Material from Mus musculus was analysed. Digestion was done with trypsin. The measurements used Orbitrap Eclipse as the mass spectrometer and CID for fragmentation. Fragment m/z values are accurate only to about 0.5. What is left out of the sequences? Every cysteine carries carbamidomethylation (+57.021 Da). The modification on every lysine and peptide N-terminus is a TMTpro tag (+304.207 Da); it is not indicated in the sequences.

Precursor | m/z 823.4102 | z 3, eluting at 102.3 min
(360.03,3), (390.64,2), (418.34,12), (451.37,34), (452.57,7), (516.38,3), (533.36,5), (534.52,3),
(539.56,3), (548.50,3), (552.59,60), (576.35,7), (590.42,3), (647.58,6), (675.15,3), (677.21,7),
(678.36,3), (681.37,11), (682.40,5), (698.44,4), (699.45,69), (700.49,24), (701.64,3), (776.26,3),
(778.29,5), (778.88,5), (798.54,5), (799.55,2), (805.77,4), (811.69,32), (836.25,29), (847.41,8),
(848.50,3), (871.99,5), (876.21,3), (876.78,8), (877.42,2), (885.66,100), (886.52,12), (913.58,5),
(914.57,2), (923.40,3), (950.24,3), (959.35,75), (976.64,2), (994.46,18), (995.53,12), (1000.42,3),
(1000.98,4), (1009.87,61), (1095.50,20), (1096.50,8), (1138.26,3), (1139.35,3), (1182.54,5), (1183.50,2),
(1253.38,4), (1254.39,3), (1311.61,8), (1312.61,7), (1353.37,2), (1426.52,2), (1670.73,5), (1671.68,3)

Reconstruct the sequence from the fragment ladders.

Neutral precursor mass: 2467.209 Da, from m/z 823.4102 at charge 3+.

Series: y; read from: C-terminus; start: water plus a proton (19.018):
y1 451.37: +432.35 = K(+304.21)
y2 552.59: +101.22 = T
y3 699.45: +146.86 = F
y4 798.54: +99.09 = V
y5 913.58: +115.04 = D
Step from the final y ion to the whole peptide (MH+): 1554.64 = a stretch that the mass alone does not identify

b ladder, read from the N-terminal end, beginning with a proton (1.007):
b1 418.34: +417.33 = L/I with the terminal +304.21
b2 533.36: +115.02 = D
b3 590.42: +57.06 = G
b5 847.41: +256.99 = a gap that fits A + W, or C(+57.02) + P, or E + Q, or R + T (order open)
b6 994.46: +147.05 = F
b7 1095.50: +101.04 = T
b8 1182.54: +87.04 = S
b9 1311.61: +129.07 = E
b10 1426.52: +114.91 = D
b12 1670.73: +244.21 = a gap that fits D + E, or F + P, or L/I + M, or M(+15.99) + P (order open)

b 1426.52 plus y 913.58 differs from the neutral mass plus two protons by 129.12 = E

Together the steps give LDG[gap 256.99]FTSEDEDVFTK, with each open stretch written as its mass. L is written for L/I.

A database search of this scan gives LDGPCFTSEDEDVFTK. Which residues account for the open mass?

256.99 Da is PC[Carbamidomethyl], whose residues add up to 257.083.
Total: 2467.207 Da calculated, 2467.209 Da from the precursor.

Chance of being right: 0.99
Annotation: 418.34 b1, 451.37 y1, 533.36 b2, 552.59 y2, 590.42 b3, 681.37 y3-H2O, 699.45 y3, 700.49 y3 13C, 778.29 b11^2+, 798.54 y4, 799.55 y4 13C, 811.69 y11^2+, 836.25 b12^2+, 847.41 b5, 848.50 b5 13C, 885.66 b13^2+, 913.58 y5, 914.57 y5 13C, 959.35 b14^2+, 976.64 b6-H2O, 994.46 b6, 995.53 b6 13C, 1000.42 b15-H2O^2+, 1009.87 b15^2+, 1095.50 b7, 1096.50 b7 13C, 1182.54 b8, 1183.50 b8 13C, 1311.61 b9, 1312.61 b9 13C, 1426.52 b10, 1670.73 b12, 1671.68 b12 13C